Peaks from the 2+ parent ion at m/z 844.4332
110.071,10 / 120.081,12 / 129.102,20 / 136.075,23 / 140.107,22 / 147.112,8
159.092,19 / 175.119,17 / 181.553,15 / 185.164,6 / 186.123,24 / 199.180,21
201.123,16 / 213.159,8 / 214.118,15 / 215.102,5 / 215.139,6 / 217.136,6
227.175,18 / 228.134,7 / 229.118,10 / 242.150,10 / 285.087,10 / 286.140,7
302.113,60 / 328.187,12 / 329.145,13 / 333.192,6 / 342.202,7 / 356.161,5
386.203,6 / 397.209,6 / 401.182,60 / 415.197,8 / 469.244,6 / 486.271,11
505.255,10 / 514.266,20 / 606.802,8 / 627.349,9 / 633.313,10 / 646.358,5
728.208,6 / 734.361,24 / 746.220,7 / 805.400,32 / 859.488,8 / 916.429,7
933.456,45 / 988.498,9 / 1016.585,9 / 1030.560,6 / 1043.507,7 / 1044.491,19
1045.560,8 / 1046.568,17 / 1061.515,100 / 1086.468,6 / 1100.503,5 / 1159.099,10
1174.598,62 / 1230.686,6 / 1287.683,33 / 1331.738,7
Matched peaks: [(175.119, "y1 +R"), (505.255, "y4 +CLN"), (633.313, "y5 +Q"), (734.361, "y6 +T"), (805.400, "y7 +A"), (933.456, "y8 +Q"), (1061.515, "y9 +Q"), (1174.598, "y10 +I"), (1287.683, "y11 +L"), (302.113, "b2 +WD"), (401.182, "b3 +V"), (514.266, "b4 +L"), (627.349, "b5 +I"), (916.429, "y8-NH3"), (1043.507, "y9-H2O"), (1044.491, "y9-NH3"), (486.271, "a4"), (185.164, "int. VL-CO"), (199.180, "int. LI-CO"), (213.159, "int. VL"), (215.102, "int. DV"), (227.175, "int. LI"), (228.134, "int. LN"), (242.150, "int. IQ"), (328.187, "int. DVL"), (159.092, "Imm-W")]
Matches:
- WDVLIQQATQCLNR [near certain, 99%]
Modifications: none
Molecular formula: C73H118N22O22S
Calculated mass: 1686.8512 Da
Mass error: +0.4 ppm
Explained intensity: 63%
Bonds covered: 10 of 13
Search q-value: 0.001
Organism: Homo sapiens
Measured neutral mass: 1686.852 Da
Order not shown by the fragments: W1-D2, C11-N13

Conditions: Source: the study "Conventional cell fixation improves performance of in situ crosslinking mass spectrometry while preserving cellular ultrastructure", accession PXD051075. The study covers Escherichia coli and Homo sapiens. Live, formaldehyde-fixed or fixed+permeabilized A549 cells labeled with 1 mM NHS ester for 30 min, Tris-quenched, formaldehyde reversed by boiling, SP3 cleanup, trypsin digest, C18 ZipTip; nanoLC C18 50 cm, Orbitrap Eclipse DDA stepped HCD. Conditions of this sample: strain: A549; material: cells; treatment: no fixation; dose: 1 mM labeling reagent; time: 30 min labeling; medium: Ham's F-12K with 10% FBS. Proteolysis: trypsin. The mass spectrometer used was Orbitrap Eclipse, with HCD as the fragmentation method.